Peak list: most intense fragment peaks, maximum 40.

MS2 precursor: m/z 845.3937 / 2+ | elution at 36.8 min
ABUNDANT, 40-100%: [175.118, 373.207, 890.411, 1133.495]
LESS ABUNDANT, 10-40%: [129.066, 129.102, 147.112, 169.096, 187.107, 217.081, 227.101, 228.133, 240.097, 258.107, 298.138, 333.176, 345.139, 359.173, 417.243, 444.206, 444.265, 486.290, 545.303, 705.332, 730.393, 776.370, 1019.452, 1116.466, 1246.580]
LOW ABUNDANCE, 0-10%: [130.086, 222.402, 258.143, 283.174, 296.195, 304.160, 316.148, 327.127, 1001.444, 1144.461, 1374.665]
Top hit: VSEQINENAC[Carbamidomethyl]GALER [99%]
Precursor mass error: -3.5 ppm
Backbone bonds with an ion: 12 of 14
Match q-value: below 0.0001
From protein: Activating transcription factor 7-interacting protein 2 (Atf7ip2, Q3UL97)
Position in protein: 67-81
Protein's organism: Mus musculus
Order taken from the database: V1-S2, G11-A12
Annotation: 1133.50 y10; 175.12 y1; 890.41 y8; 1246.58 y11; 228.13 int(IN); 345.14 int(SEQ); 1019.45 y9; 258.11 int(EQ); 705.33 y6; 776.37 y7; 444.21 b4; 240.10 int(EQ-H2O); 298.14 b3-H2O; 1116.47 y10-NH3; 545.30 y5; 217.08 int(SE); 187.11 b2; 417.24 y3; 169.10 b2-H2O; 129.07 int(GA); 304.16 y2; 327.13 int(SEQ-H2O); 316.15 b3; 1001.44 y9-H2O

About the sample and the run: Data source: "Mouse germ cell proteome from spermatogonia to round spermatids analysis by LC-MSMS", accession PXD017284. The biological material was derived from Mus musculus. Sample details: material: male germ cells; fraction: fraction 1. Proteins were cut into peptides with trypsin. Run on Q Exactive HF, fragmented with HCD.